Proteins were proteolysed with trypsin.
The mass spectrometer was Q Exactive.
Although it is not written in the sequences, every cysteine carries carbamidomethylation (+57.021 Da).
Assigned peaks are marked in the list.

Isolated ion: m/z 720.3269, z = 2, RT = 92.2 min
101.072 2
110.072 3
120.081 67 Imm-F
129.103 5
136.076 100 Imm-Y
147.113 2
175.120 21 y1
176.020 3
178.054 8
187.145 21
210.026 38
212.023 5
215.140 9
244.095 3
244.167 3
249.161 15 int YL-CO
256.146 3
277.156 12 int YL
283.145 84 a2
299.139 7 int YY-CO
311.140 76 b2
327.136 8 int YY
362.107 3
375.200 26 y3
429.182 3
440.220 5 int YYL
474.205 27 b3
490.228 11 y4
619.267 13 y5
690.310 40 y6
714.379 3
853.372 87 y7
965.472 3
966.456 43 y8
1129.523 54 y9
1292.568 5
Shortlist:
- FYYLYAEDAER, high
Error: -0.9 ppm | Matched intensity: 85% | Backbone bonds with an ion: 8 of 10 | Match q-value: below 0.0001 | Measured neutral mass: 1438.639 Da